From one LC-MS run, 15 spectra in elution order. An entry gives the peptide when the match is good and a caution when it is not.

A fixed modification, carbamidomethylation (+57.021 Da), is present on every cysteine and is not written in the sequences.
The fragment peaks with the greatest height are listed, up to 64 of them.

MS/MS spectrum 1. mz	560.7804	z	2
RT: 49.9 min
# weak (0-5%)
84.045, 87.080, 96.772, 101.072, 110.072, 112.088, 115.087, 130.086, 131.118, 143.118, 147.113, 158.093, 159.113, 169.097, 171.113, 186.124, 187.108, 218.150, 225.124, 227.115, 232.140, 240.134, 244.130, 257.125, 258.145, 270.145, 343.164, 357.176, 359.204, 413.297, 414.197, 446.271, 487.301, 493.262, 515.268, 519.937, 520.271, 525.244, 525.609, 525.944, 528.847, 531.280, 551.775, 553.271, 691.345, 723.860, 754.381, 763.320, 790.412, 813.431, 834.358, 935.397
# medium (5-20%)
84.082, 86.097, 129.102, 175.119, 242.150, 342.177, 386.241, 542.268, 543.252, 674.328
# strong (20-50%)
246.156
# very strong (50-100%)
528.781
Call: SRM[Oxidation]NEALQR (speculative)
Fragment matches: immonium E-18 at 84.05 | immonium L/I at 86.10 | immonium Q at 101.07 | immonium R-17 at 112.09 | y1-17 at 158.09 | y1 at 175.12 | b2-17 at 227.12 | y6-17^2 at 357.18 | y4 at 487.30 | prec-64^2 at 528.78 | prec-18^2 at 551.78 | b7-64 at 754.38

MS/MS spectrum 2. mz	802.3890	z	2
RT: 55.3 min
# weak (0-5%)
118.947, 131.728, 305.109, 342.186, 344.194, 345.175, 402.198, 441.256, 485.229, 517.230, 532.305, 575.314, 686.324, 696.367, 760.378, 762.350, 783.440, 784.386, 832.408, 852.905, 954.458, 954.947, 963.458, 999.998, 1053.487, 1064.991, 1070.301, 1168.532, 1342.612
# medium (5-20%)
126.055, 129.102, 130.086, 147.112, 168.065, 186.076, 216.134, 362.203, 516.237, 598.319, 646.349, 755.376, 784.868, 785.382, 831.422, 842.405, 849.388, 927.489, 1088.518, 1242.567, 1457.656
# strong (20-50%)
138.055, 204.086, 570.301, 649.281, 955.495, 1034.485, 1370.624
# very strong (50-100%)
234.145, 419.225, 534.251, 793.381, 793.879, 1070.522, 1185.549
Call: unknown

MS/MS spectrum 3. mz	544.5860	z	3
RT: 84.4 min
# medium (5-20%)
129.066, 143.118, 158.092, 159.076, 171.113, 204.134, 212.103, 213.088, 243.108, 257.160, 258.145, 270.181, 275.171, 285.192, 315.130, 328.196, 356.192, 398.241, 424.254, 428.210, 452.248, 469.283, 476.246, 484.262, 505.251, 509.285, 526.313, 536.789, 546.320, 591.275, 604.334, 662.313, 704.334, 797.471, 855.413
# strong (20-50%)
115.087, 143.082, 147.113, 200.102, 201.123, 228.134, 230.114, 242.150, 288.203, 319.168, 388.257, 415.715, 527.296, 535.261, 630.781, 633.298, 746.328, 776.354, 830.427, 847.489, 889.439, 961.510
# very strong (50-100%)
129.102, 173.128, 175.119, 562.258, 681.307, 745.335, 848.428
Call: none found

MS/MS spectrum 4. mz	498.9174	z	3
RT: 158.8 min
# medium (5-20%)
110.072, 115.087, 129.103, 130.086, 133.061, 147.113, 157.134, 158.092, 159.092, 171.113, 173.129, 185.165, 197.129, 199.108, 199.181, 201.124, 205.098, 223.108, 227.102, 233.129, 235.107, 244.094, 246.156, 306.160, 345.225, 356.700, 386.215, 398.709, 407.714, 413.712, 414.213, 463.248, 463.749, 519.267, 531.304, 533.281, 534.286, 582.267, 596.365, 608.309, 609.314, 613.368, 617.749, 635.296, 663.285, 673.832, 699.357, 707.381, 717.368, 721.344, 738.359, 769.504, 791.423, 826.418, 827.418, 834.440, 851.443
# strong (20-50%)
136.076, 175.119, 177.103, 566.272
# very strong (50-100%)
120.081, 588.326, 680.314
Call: FGATHELGVFEMR at M+1 (firm)
Elemental formula: C67H100N18O19S | Theoretical neutral mass: 1492.7133 Da | Intensity explained: 28% | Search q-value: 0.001 | Order taken from the database: A3-E6, G8-V9, F10-E11
Fragment matches: immonium H at 110.07 | immonium F at 120.08 | y1-17 at 158.09 | y1 at 175.12 | a2 at 177.10 | b2 at 205.10 | y2 at 306.16 | y4 at 582.27 | y12^2 at 673.83 | y6 at 738.36 | y7 at 851.44

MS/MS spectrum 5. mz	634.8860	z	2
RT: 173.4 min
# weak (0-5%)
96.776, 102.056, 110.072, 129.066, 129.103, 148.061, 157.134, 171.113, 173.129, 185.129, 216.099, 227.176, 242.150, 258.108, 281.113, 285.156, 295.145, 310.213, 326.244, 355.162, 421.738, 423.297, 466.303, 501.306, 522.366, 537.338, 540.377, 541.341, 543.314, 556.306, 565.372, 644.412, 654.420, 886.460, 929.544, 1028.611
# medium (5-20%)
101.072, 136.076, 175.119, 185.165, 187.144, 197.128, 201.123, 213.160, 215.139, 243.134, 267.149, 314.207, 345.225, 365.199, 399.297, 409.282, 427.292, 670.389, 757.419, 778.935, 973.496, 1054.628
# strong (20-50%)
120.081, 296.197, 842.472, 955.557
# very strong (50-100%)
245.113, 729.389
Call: unidentified

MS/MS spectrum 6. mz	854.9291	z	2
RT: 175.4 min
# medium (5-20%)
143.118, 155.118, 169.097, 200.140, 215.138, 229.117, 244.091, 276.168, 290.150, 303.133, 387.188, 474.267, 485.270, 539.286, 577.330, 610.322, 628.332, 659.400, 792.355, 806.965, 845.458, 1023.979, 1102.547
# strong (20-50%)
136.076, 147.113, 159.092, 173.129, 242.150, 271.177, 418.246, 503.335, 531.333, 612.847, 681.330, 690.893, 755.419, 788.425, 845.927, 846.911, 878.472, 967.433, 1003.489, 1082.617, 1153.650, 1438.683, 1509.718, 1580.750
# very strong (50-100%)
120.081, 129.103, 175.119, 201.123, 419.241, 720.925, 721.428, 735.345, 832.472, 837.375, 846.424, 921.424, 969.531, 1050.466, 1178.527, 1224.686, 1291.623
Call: no confident match

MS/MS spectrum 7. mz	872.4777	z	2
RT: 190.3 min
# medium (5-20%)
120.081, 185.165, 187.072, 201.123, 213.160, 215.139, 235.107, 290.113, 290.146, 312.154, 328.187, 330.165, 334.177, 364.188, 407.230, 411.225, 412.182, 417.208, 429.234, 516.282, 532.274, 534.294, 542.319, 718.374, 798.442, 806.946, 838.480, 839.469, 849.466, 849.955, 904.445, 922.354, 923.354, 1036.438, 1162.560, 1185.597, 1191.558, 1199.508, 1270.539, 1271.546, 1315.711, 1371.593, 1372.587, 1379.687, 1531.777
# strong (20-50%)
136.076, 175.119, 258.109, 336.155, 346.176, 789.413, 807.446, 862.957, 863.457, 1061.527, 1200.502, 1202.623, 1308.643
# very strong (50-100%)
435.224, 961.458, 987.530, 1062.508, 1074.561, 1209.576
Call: VLDTLQSPIQMTLER (good)
Elemental formula: C75H130N20O25S | Theoretical neutral mass: 1742.9237 Da | Intensity explained: 28% | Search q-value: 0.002 | Order taken from the database: V1-L2, P8-E14
Fragment matches: y1 at 175.12 | a2 at 185.17 | b2 at 213.16 | internal LDT-18 at 312.15 | b3 at 328.19 | internal LDT at 330.17 | b4-18 at 411.23 | b4 at 429.23 | b5 at 542.32 | prec-18^2 at 863.46 | y8 at 987.53 | y9 at 1074.56 | y10-17 at 1185.60 | y10 at 1202.62 | y11 at 1315.71 | y13 at 1531.78

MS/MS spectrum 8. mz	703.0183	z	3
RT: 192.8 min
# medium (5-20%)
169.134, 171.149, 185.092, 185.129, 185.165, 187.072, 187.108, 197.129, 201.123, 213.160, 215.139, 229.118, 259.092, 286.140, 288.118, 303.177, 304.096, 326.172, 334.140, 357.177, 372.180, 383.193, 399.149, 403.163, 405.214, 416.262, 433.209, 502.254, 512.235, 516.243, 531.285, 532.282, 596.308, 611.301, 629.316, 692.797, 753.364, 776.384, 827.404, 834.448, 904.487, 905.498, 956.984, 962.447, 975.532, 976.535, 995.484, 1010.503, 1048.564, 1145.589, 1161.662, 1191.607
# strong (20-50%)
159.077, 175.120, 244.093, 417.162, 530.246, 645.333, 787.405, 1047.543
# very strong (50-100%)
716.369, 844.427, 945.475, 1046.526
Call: no reliable match

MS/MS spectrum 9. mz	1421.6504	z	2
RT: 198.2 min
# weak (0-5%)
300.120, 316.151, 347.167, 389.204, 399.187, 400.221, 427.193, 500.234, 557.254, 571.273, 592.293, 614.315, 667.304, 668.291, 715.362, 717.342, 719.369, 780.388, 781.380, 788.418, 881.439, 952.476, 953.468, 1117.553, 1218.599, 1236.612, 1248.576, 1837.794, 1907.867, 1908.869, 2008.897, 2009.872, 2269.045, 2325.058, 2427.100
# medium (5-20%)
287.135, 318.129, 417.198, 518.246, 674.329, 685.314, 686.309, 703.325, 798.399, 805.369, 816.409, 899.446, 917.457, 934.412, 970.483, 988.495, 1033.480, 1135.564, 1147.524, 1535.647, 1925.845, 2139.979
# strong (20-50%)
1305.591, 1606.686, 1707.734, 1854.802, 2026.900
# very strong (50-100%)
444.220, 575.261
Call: unassigned

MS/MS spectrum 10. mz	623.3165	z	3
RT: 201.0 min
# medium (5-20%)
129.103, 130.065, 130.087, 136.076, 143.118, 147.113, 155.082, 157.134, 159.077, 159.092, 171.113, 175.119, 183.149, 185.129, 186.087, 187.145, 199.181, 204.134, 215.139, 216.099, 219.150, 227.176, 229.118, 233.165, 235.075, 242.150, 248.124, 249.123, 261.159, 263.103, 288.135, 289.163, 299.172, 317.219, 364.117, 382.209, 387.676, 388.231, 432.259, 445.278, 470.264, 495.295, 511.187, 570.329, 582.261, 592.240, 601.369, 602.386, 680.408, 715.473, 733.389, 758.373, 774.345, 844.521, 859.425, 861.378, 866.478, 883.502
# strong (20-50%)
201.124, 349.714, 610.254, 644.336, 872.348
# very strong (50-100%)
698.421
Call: M[Oxidation]SEFVFN[Deamidated]IGQPGVGALGK (good)
Elemental formula: C84H130N20O26S | Theoretical neutral mass: 1866.9186 Da | Intensity explained: 62% | Order taken from the database: M1-S2, F6-N7, G9-Q10, G12-V13, G14-A15
Fragment matches: y1-18 at 129.10 | y1-17 at 130.09 | internal IG-28 at 143.12 | y1 at 147.11 | internal PG at 155.08 | internal AL-28 at 157.13 | internal IG at 171.11 | internal AL at 185.13 | internal GQ at 186.09 | internal N[Deamidated]I-28 at 201.12 | y2 at 204.13 | internal N[Deamidated]I at 229.12 | b2 at 235.08 | internal GAL at 242.15 | internal FN[Deamidated] at 263.10 | internal IGQ at 299.17 | y3 at 317.22 | y8^2 at 349.71 | b3 at 364.12 | internal QPGV at 382.21 | y5 at 445.28 | internal PGVGAL at 495.30 | b4 at 511.19 | a5 at 582.26 | b5-18 at 592.24 | y7 at 601.37 | b5 at 610.25 | y8 at 698.42 | y10-17 at 866.48 | b7 at 872.35 | y10 at 883.50

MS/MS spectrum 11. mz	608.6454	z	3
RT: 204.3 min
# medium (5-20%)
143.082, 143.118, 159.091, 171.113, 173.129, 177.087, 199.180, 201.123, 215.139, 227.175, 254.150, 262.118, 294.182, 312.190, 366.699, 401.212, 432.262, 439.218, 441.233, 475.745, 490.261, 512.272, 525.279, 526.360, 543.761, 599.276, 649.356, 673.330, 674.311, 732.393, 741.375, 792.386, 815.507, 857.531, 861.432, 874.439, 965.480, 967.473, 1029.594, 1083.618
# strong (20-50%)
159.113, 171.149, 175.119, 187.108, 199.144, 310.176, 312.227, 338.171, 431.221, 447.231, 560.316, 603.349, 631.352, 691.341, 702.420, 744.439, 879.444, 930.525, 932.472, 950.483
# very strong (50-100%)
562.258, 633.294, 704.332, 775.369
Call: MSKTSLTEAVAAADSQGR at M+1 (good)
Elemental formula: C73H127N23O29S | Theoretical neutral mass: 1821.8891 Da | Intensity explained: 30% | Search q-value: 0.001 | Order taken from the database: M1-A9, S15-G17
Fragment matches: y1 at 175.12 | y4 at 447.23 | y5 at 562.26 | y6 at 633.29 | y7 at 704.33 | y8 at 775.37 | y9 at 874.44

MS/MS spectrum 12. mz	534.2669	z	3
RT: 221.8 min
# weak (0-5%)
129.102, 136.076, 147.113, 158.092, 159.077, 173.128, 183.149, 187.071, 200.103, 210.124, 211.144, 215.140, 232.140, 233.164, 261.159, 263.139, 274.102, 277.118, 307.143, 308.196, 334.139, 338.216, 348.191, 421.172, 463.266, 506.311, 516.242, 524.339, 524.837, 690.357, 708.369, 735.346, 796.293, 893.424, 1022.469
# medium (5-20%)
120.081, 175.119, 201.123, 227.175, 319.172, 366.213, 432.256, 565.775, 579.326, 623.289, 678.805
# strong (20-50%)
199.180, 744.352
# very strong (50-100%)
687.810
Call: LLEDSLAEEFLSGR with a sodium ion in place of a proton (+21.982 Da); the site is not settled (good)
Fragment matches: immonium F at 120.08 | y1-17 at 158.09 | internal SL-28 at 173.13 | y1 at 175.12 | a2 at 199.18 | internal SL at 201.12 | b2 at 227.18 | y2 at 232.14 | internal FL-28 at 233.16 | internal FL at 261.16 | internal EF at 277.12 | y3 at 319.17 | internal FLS at 348.19 | y4 at 432.26 | y10^2 at 565.78 | y5 at 579.33 | y11^2 at 623.29 | y12-18^2 at 678.81 | y12^2 at 687.81 | y6-18 at 690.36 | y6 at 708.37 | y13-18^2 at 735.35 | y13^2 at 744.35 | b8 at 893.42 | b9 at 1022.47

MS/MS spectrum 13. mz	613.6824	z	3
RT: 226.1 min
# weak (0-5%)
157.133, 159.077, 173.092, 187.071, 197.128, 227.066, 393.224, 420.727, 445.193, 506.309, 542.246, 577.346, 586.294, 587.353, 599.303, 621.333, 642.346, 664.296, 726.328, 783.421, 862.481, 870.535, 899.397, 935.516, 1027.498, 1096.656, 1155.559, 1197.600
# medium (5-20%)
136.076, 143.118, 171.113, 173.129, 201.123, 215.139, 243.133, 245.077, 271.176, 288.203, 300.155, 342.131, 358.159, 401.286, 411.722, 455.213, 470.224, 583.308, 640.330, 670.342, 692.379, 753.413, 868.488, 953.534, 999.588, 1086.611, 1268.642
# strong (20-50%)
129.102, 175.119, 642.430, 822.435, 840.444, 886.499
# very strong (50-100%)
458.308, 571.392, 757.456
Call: not identified

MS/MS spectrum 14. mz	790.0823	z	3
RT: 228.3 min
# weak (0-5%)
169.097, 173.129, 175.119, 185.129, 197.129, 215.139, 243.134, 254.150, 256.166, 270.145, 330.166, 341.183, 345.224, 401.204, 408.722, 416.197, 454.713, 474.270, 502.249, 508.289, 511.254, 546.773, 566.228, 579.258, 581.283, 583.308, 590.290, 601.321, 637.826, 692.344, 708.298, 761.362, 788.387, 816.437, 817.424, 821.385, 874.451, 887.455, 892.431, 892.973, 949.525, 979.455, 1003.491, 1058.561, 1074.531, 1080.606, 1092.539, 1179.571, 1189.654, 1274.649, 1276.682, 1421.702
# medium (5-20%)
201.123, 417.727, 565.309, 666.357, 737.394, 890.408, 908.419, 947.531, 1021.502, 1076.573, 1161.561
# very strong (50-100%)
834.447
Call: LAACFLESLATLEIPATGYGIR at M+2 (good)
Elemental formula: C107H172N26O32S | Theoretical neutral mass: 2365.2352 Da | Intensity explained: 69% | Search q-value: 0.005 | Order taken from the database: L1-A2, F5-S8, L9-T11, G20-I21
Fragment matches: internal PA at 169.10 | internal SL-28 at 173.13 | y1 at 175.12 | b2 at 185.13 | internal TL-18 at 197.13 | internal SL at 201.12 | internal TL at 215.14 | internal LE at 243.13 | b3 at 256.17 | internal PAT at 270.15 | internal LES at 330.17 | y3 at 345.22 | internal ESLA at 401.20 | y8-18^2 at 408.72 | b4 at 416.20 | y8^2 at 417.73 | y9^2 at 474.27 | y4 at 508.29 | y5 at 565.31 | y6 at 666.36 | y7 at 737.39 | y8-18 at 816.44 | y8-17 at 817.42 | y8 at 834.45 | b8 at 892.43 | y9 at 947.53 | y10-18 at 1058.56 | y10 at 1076.57 | y11 at 1189.65

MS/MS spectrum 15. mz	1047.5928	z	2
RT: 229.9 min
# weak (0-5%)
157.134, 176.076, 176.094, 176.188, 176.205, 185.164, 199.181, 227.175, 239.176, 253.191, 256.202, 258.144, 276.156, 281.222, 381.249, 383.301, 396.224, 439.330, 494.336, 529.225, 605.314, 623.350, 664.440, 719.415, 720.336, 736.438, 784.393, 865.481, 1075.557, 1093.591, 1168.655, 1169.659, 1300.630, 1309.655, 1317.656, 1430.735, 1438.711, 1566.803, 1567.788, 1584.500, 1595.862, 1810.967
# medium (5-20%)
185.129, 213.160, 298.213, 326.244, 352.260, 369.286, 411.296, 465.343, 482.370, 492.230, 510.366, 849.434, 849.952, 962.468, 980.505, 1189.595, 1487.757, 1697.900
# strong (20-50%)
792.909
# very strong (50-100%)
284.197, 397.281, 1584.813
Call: no confident match

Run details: Cleaved with trypsin. The fragmentation method was HCD, and the measurements were made on Q Exactive.